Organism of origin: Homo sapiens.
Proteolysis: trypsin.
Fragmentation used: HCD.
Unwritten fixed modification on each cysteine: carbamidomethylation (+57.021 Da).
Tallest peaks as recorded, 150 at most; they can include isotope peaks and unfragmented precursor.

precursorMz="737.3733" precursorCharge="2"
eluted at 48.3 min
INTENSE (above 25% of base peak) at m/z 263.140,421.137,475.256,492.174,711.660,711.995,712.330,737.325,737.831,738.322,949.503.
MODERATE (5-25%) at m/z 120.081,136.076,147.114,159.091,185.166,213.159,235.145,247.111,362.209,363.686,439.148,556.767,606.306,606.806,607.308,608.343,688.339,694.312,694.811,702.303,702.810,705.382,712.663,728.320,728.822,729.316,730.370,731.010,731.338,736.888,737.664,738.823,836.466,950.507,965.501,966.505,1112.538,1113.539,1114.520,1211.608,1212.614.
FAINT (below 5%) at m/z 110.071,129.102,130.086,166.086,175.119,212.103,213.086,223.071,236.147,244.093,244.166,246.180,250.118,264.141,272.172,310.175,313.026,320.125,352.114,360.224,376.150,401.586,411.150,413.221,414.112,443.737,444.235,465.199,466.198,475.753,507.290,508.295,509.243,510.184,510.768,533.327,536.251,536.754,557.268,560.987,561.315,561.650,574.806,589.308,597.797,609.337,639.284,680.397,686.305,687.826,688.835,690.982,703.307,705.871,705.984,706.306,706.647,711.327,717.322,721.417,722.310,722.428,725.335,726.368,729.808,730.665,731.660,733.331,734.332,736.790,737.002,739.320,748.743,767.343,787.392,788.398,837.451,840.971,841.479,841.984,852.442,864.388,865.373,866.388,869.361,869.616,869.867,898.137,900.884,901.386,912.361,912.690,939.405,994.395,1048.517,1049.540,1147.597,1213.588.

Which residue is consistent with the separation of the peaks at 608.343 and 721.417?
Between the peaks lies a gap of 113.074, matching leucine or isoleucine (L/I), for which the residue mass is 113.084.

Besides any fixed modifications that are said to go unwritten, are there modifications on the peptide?
Yes - oxidation on M4.

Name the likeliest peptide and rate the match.
VYVM(ox)EDITFNVK
Assignment confidence: 99%
Could also be: none in contention

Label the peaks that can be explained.
imm. F 120.081
y1-H2O 129.102
y1-NH3 130.086
imm. Y 136.076
y1 147.114
a2 235.145
a2 isotope 236.147
y2 246.180
b2 263.140
b2 isotope 264.141
y3 360.224
b3 362.209
y4 507.290
y4 isotope 508.295
b4 509.243
y9(2+) 556.767
y9(2+) isotope 557.268
y10-NH3(2+) 597.797
y10(2+) 606.306
y10(2+) isotope 606.806
y10(2+) 2nd isotope 607.308
y5 608.343
y11(2+) 687.826
y6 721.417
y7 836.466
b7 866.388
y8 965.501
y8 isotope 966.505
y9 1112.538
y9 isotope 1113.539
b9 1114.520
y10-CH4SO 1147.597
y10 1211.608
y10 isotope 1212.614

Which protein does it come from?
GRB2-associated and regulator of MAPK protein 1 (GAREM1, Q9H706), residues 120 to 131.

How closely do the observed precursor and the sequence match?
m/z calculated: 737.3683. Resulting error: +6.7 ppm.

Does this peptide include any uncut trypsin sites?
No missed cleavages.